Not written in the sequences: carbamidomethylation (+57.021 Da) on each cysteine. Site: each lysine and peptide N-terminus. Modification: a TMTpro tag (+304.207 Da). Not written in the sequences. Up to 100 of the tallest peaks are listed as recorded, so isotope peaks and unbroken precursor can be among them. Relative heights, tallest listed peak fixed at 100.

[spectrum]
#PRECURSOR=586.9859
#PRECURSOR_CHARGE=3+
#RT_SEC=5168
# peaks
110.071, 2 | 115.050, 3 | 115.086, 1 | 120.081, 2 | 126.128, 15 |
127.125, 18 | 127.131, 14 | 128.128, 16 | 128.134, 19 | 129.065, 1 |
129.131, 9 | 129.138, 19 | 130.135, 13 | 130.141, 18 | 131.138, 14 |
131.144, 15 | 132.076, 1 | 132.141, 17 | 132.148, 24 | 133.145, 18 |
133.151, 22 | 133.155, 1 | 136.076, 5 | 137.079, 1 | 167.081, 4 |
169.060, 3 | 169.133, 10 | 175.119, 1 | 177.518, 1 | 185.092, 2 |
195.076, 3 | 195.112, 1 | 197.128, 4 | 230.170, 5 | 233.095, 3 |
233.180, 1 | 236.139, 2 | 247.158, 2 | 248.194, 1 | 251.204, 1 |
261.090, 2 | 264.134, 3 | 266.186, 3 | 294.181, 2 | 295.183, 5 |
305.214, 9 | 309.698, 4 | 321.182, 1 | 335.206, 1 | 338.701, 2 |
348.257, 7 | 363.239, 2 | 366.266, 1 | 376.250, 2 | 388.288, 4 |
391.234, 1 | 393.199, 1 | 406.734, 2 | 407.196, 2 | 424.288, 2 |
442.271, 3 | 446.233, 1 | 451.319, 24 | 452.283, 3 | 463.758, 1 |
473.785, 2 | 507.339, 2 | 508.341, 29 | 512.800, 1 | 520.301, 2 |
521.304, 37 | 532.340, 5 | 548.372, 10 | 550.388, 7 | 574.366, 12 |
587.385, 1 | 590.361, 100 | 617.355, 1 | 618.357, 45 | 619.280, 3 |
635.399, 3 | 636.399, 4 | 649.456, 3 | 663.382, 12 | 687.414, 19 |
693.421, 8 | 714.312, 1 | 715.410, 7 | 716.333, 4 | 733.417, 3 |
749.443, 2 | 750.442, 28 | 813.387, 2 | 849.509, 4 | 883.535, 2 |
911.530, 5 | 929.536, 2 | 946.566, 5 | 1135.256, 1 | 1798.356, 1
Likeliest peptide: FS(+79.97)PPPVGGQGK, probability 0.99
Modifications: phosphorylation on S2
Calculated monoisotopic mass: 1757.9363 Da
Mass error: -0.2 ppm
Explained intensity: 65%
Bond coverage: 10 of 10
Protein match: Protein TANC2 (Tanc2, F1LTE0)
Location: 1518-1528
Precursor neutral mass: 1757.936 Da
Matched peaks: 618.36 b3-H3PO4+ | 521.30 b2-H3PO4+ | 508.34 y2+ | 750.44 y5+ | 451.32 y1+ | 132.15 reporter | 133.15 reporter | 128.13 reporter | 129.14 reporter | 130.14 reporter | 133.15 reporter | 127.13 reporter | 132.14 reporter | 128.13 reporter | 131.14 reporter | 126.13 reporter | 127.13 reporter | 131.14 reporter | 130.14 reporter | 169.13 int(PV-CO) | 129.13 reporter | 305.21 whole tag | 693.42 y4+ | 715.41 b4-H3PO4+ | 911.53 b6-H3PO4+ | 946.57 y7+ | 197.13 int(PV) | 849.51 y6+ | 636.40 y3+ | 716.33 b3+ | 619.28 b2+ | 733.42 y5-NH3+ | 452.28 b1+ | 115.05 int(GG) | 424.29 a1+ | 813.39 b4+ | 120.08 Imm-F | 338.70 y4-NH3++ | 294.18 int(PPV) | 473.79 y7++ | 929.54 y7-NH3+ | 133.16 reporter | 391.23 int(PPPV) | 195.11 int(PP)

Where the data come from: Origin (species): Rattus norvegicus. Recorded for this sample: material: hippocampus; time: aged (70 weeks old at start); extract: phosphopeptide enrichment; tmt mix: ethanol gavage and water gavage rats; fraction: 5. Proteins were cut into peptides with trypsin. Spectrometer: Q Exactive HF.